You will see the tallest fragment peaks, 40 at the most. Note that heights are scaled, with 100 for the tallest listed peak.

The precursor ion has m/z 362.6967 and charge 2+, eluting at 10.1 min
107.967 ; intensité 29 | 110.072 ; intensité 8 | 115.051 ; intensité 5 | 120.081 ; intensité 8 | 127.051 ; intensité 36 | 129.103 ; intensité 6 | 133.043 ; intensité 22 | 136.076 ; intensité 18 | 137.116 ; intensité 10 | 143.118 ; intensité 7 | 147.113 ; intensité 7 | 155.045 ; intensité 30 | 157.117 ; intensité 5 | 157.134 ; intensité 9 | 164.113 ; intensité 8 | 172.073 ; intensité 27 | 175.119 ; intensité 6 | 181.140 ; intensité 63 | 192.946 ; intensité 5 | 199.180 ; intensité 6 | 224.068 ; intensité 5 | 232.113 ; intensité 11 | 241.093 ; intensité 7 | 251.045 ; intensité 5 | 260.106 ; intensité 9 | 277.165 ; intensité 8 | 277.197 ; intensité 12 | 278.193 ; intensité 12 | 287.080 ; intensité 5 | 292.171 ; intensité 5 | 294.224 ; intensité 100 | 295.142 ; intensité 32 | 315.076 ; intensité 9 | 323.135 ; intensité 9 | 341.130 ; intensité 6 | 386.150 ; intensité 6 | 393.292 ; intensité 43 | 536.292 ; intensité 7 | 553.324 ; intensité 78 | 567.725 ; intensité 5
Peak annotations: none
Sequences that fit: no reliable match
Precursor neutral mass: 723.379 Da

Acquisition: Derived from Homo sapiens. Conditions of this sample: strain: MKN-74; material: cells; health: stomach cancer; fraction: fraction 7. The enzyme used for digestion was trypsin. Note that the data were acquired on Q Exactive with HCD fragmentation.